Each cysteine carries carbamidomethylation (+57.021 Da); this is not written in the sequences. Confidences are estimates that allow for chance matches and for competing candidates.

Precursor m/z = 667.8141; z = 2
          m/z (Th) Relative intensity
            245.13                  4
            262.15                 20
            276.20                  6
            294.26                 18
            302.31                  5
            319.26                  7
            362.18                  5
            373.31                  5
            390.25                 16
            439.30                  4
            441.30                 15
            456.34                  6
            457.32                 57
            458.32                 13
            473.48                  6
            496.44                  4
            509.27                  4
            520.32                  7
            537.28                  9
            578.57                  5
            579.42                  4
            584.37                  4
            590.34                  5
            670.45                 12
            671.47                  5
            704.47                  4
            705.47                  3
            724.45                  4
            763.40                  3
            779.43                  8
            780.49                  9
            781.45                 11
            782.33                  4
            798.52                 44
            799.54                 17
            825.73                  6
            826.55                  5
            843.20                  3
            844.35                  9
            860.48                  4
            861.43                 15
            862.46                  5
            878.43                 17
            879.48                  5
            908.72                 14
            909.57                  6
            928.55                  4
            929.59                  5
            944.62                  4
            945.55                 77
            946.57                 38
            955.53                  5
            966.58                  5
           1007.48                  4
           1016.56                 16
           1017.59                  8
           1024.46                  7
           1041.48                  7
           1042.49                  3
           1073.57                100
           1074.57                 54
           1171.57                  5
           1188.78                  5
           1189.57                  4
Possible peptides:
#1 NM(ox)GAFQNVYFK: 99%
Calculated mass: 1333.6125 Da
Mass error: +0.9 ppm
Bond coverage: 8 of 10
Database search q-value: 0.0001
Residues the ladder does not order: N1-M2, F10-K11
Explained peaks:
294.26  y2
457.32  y3
670.45  y5
798.52  y6
945.55  y7
473.48  y7²⁺
1016.56  y8
1073.57  y9
262.15  b2
319.26  b3
390.25  b4
537.28  b5
779.43  b7
878.43  b8
1041.48  b9
276.20  y2-H2O
439.30  y3-H2O
780.49  y6-H2O
781.45  y6-NH3
928.55  y7-NH3
245.13  b2-NH3
373.31  b4-NH3
520.32  b5-NH3
860.48  b8-H2O
861.43  b8-NH3
1024.46  b9-NH3
1171.57  b10-NH3
362.18  a4
458.32  y3+i
671.47  y5+i
782.33  y6-NH3+i
799.54  y6+i
862.46  b8-NH3+i
879.48  b8+i
946.57  y7+i
1017.59  y8+i
1042.49  b9+i
1074.57  y9+i

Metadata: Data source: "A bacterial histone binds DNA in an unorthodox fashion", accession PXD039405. Sample conditions: organism: Bdellovibrio bacteriovorus; material: cells; extract: sucrose gradient top fraction (soluble cytosolic proteins); method: LTQ Orbitrap Velos, CID, 120 min stepped gradient. Enzyme used for proteolysis: trypsin. Fragmentation type: CID. Fragment masses are of low resolution, good to about 0.5 m/z.